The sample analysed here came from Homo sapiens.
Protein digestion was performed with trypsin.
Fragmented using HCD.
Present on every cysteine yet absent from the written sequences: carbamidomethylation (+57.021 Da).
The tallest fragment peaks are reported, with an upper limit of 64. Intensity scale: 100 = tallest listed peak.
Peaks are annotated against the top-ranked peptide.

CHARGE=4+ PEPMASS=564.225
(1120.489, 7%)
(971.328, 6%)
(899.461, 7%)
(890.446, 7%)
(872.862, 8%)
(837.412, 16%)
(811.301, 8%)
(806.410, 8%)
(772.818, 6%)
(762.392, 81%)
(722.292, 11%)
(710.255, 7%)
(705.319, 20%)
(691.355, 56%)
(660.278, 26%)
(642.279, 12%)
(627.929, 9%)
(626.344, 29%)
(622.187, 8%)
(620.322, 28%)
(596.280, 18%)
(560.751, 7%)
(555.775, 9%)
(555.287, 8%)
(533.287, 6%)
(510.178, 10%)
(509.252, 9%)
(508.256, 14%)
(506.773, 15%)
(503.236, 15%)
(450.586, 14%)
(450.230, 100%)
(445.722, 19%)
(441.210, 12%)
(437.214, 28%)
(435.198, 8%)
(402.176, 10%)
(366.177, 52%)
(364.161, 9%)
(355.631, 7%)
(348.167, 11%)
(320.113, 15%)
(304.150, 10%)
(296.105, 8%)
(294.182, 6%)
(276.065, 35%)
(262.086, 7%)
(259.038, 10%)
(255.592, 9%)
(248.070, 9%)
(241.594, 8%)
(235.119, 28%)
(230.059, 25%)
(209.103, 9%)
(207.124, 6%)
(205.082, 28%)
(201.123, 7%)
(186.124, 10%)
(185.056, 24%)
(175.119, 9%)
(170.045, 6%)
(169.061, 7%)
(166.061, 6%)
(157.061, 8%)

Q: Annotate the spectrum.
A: 205.082 (y2 +GE); 304.150 (y3 +V); 441.210 (y4 +H); 705.319 (y6 +TY); 445.722 (y8^2+ +GK); 503.236 (y9^2+ +D); 1120.489 (y10 +D); 560.751 (y10^2+); 642.279 (y11^2+ +Y); 722.292 (y12^2+ +C); 772.818 (y13^2+ +T); 872.862 (y15^2+ +EA); 627.929 (y16^3+ +H); 660.278 (y17^3+ +P); 276.065 (b2 +CD); 510.178 (b4 +PH); 255.592 (b4^2+); 320.113 (b5^2+ +E); 710.255 (b6 +A); 355.631 (b6^2+); 811.301 (b7 +T); 971.328 (b8 +C); 248.070 (a2); 364.161 (internal PHE); 402.176 (internal TYH); 435.198 (internal PHEA)

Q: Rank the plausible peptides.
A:
#1 CDPHEATCYDDGKTYHVGE, probability 0.99

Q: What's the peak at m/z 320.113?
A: The peak at m/z 320.113 is the ion b5^2+, which here means the first 5 residues (CDPHE), charge 2+.

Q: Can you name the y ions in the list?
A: y2, y3, y4, y6, y8, y9, y10, y11, y12, y13, y15, y16 and y17.

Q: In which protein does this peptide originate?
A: Fibronectin (FN1, P02751), residues 2379 to 2397.